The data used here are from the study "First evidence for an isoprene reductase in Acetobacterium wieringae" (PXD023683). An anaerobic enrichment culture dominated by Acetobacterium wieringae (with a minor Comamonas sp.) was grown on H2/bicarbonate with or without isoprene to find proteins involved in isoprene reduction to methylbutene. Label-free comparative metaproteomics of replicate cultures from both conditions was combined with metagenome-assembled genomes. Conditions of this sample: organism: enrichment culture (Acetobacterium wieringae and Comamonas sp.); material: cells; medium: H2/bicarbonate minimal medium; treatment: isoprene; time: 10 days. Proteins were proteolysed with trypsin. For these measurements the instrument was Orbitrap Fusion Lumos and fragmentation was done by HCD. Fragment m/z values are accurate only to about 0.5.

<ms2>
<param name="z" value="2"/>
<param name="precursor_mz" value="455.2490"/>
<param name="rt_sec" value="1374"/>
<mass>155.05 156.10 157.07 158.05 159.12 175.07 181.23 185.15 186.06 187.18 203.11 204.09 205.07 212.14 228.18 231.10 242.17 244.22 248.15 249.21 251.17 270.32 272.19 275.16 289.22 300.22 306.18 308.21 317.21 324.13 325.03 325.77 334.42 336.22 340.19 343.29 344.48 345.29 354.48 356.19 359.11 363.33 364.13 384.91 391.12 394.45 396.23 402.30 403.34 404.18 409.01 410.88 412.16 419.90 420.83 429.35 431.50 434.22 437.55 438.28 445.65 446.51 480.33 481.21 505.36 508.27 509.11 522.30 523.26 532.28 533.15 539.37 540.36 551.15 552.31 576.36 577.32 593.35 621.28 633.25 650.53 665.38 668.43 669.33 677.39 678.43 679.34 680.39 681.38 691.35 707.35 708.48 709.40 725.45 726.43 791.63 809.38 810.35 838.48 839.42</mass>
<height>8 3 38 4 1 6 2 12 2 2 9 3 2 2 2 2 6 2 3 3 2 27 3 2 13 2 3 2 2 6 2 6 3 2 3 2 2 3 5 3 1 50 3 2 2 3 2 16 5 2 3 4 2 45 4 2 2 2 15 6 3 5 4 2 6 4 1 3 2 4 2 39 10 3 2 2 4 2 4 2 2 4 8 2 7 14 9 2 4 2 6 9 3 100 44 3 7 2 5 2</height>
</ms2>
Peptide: ALGEHINR
How sure: 0.99
Mods: none; Monoisotopic mass: 908.4828 Da; Precursor error: +0.7 ppm; Order not shown by the fragments: N7-R8
What each peak is:
| m/z | ion |
|---|---|
| 289.22 | y2+ |
| 402.30 | y3+ |
| 539.37 | y4+ |
| 270.32 | y4++ |
| 668.43 | y5+ |
| 725.45 | y6+ |
| 363.33 | y6++ |
| 838.48 | y7+ |
| 419.90 | y7++ |
| 185.15 | b2+ |
| 242.17 | b3+ |
| 508.27 | b5+ |
| 272.19 | y2-NH3+ |
| 522.30 | y4-NH3+ |
| 708.48 | y6-NH3+ |
| 157.07 | a2+ or y1-H2O+ |
| 403.34 | y3+ isotope |
| 509.11 | b5+ isotope |
| 540.36 | y4+ isotope |
| 669.33 | y5+ isotope |
| 709.40 | y6-NH3+ isotope |
| 726.43 | y6+ isotope |
| 839.42 | y7+ isotope |